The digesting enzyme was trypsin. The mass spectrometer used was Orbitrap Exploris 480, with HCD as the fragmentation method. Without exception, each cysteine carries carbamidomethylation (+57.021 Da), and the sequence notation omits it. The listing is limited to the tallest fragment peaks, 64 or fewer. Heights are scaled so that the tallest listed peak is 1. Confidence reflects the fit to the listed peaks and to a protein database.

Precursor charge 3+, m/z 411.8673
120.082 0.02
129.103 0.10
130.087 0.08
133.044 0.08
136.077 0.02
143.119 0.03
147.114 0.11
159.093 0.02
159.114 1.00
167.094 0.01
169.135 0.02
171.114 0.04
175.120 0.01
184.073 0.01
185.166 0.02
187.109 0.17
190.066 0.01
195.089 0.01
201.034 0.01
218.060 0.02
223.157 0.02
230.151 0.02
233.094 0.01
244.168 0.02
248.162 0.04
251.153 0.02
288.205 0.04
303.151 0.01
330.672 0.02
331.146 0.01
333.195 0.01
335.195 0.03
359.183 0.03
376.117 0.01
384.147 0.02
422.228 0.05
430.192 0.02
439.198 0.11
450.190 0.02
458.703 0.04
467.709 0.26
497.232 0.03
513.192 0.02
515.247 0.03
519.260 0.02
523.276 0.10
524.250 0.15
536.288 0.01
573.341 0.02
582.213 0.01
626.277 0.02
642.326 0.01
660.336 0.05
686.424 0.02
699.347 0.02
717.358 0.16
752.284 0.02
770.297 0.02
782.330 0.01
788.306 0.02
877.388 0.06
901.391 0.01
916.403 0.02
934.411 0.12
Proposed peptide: SVLGCGHTSSTK (prob. 99%)
Chemical formula: C49H84N16O19S
Precursor error: -1.5 ppm
Cleavages seen: 10 of 11
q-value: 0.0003
Observed mass: 1232.580 Da
Cleavage: one end was not made by the enzyme
Stretches of unproven order: S1-V2
Matched peaks:
* 159.11 = a2
* 467.71 = y9^2
* 187.11 = b2
* 717.36 = y7
* 524.25 = y10^2
* 934.41 = y9
* 439.20 = y8^2
* 147.11 = y1
* 129.10 = y1-H2O
* 523.28 = y5
* 130.09 = y1-NH3
* 133.04 = imm. C(cam)
* 877.39 = y8
* 660.34 = y6
* 422.23 = y4
* 458.70 = y9-H2O^2
* 171.11 = internal LG
* 248.16 = y2
* 515.25 = y10-H2O^2
* 335.20 = y3
* 359.18 = y7^2
* 143.12 = internal LG-CO
* 330.67 = y6^2
* 218.06 = internal GC
* 699.35 = y7-H2O
* 430.19 = y8-H2O^2
* 230.15 = y2-H2O
* 916.40 = y9-H2O
* 331.15 = internal LGC
* 195.09 = internal GH
* 167.09 = internal GH-CO
* 642.33 = y6-H2O
* 190.07 = internal GC-CO